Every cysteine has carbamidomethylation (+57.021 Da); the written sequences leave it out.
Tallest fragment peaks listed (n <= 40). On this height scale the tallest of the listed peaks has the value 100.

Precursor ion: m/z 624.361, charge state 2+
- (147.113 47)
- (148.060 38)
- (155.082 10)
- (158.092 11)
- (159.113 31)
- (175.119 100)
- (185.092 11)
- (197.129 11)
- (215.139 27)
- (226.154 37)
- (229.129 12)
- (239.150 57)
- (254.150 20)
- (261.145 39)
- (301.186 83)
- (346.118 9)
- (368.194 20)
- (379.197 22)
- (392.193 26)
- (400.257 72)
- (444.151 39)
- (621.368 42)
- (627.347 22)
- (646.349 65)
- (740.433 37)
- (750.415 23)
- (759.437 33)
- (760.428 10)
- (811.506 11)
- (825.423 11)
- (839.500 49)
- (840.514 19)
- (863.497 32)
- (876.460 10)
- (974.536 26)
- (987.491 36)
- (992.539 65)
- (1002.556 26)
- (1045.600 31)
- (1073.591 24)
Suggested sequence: VRELELVYAR
How sure: high
Other possibilities: n/a
Share of listed intensity explained: 48%; From protein: Major vault protein (MVP, Q14764); Residues: 765-774; Protein's organism: Homo sapiens; Stretches of unproven order: V1-R2
Peak annotations:
y1-NH3	158.092
y1	175.119
y2-NH3	229.129
b2-NH3	239.150
b3-NH3	368.194
y3-NH3	392.193
y5	621.368
b5	627.347
b6	740.433
y6	750.415
a7	811.506
b7	839.500
y7	863.497
y8-H2O	974.536
y8	992.539
b8	1002.556
a9	1045.600
b9	1073.591

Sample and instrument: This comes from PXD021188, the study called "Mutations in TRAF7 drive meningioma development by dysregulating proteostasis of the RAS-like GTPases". The biological source of the sample is Homo sapiens. Sample conditions: material: primary meningeal cells; extract: tryptic digest, total proteome. Digestion was done with trypsin. Spectra from Q Exactive HF.